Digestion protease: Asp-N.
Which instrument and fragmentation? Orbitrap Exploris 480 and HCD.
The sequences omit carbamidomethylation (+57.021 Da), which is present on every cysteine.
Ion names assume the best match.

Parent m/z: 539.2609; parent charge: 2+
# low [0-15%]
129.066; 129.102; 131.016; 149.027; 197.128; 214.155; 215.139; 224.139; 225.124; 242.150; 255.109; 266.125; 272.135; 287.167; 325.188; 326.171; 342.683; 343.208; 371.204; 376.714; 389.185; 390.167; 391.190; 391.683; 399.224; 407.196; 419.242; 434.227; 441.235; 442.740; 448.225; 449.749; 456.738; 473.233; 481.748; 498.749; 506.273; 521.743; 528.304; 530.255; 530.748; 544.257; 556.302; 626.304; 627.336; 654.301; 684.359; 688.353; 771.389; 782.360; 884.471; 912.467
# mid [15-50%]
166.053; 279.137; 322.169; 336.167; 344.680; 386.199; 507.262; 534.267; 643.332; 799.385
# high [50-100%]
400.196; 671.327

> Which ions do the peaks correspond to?
y1 166.053, y2 279.137, y3 407.196, y4 544.257, y7^2 481.748, b2 272.135, b3 371.204, b4 534.267, b5 671.327, b5^2 336.167, b6 799.385, b6^2 400.196, b7 912.467, b7^2 456.738, y2-64 215.139, y3-18 389.185, y3-17 390.167, y7-64^2 449.749, y7-17^2 473.233, b2-17 255.109, b5-17 654.301, b6-17 782.360, b6-18^2 391.190, b6-17^2 391.683, b7-17^2 448.225, a3 343.208, a4 506.273, a5 643.332, a6 771.389, a7 884.471, parent-64^2 507.262, parent-18^2 530.255, parent-17^2 530.748, int QL-28 214.155, int QL 242.150, int HQ 266.125, int RVY 419.242, int RVYH 556.302

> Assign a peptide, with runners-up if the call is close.
DRVYHQLM[+15.9949] (confidence 0.99)

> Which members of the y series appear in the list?
y1, y2, y3, y4 and y7.

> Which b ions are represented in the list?
b2, b3, b4, b5, b6 and b7.

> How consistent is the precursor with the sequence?
Theory gives m/z 539.2609; the error is then -0.1 ppm.